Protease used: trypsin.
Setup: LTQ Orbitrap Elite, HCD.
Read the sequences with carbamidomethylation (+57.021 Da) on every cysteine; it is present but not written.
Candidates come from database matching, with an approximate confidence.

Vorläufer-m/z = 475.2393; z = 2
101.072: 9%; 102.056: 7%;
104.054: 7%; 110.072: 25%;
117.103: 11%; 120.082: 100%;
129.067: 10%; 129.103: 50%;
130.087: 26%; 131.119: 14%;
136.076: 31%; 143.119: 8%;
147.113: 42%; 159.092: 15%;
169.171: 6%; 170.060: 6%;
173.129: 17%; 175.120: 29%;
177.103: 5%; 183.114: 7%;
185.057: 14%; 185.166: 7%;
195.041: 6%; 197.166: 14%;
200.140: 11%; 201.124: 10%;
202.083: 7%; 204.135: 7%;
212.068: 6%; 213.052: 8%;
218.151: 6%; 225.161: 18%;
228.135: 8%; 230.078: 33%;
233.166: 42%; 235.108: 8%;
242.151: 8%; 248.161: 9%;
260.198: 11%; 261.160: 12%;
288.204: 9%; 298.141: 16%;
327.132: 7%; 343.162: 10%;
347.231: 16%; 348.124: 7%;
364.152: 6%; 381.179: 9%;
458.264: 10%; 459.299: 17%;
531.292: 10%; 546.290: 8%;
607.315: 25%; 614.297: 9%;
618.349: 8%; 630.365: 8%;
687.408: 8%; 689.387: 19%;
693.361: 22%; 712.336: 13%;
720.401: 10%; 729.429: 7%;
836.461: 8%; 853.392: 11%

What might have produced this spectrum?
DNLMESIK
Assignment confidence: confident
Could also be: nothing close

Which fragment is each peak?
102.056 = imm. E, 104.054 = imm. M, 129.103 = y(1)-H2O, 130.087 = y(1)-NH3, 147.113 = y(1), 202.083 = a(2), 212.068 = b(2)-H2O, 213.052 = b(2)-NH3, 230.078 = b(2), 260.198 = y(2), 343.162 = b(3), 347.231 = y(3), 348.124 = int(MES), 458.264 = y(4)-H2O, 607.315 = y(5), 720.401 = y(6)

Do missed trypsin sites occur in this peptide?
None were missed.

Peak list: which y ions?
y1, y2, y3, y5 and y6.

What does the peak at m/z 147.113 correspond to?
The peak at m/z 147.113 comes from y(1), that is, the last residue (K), charge 1+.